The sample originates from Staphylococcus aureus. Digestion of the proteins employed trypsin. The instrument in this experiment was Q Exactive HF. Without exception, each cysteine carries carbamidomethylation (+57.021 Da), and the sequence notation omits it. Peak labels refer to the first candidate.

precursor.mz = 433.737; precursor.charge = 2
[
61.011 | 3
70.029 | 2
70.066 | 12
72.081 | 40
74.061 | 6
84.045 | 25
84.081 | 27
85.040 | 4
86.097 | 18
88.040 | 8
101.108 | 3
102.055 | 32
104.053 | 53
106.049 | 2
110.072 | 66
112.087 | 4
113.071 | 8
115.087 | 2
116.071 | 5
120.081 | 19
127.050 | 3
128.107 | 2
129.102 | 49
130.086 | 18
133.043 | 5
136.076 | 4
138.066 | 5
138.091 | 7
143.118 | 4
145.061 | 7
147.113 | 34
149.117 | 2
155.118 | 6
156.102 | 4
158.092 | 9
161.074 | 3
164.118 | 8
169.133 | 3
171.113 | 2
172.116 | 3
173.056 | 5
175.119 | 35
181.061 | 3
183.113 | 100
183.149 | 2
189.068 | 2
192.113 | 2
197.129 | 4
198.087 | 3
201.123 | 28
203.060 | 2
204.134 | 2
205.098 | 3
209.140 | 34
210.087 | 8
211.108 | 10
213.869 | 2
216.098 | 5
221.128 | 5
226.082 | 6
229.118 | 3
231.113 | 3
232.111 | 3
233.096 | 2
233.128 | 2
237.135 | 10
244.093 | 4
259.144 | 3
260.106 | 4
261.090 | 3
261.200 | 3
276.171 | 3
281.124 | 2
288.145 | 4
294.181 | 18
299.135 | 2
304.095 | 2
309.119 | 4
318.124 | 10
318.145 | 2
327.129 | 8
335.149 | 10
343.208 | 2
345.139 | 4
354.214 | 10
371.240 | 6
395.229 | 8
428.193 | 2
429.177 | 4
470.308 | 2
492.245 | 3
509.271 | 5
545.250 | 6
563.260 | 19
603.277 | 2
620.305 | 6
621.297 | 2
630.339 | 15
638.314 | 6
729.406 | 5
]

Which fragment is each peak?
175.119 = y1 +R, 371.240 = y3 +PV, 470.308 = y4 +V, 630.339 = y5 +C, 729.406 = y6 +V, 237.135 = b2 +HV, 158.092 = y1-NH3, 354.214 = y3-NH3, 209.140 = a2, 70.066 = imm P, 72.081 = imm V, 110.072 = imm H, 112.087 = imm R-NH3, 133.043 = imm C(cam)

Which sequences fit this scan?
1. HVCVPVR - 98%

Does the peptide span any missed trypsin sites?
No.

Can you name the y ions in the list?
y1, y3, y4, y5 and y6.

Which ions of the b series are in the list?
b2.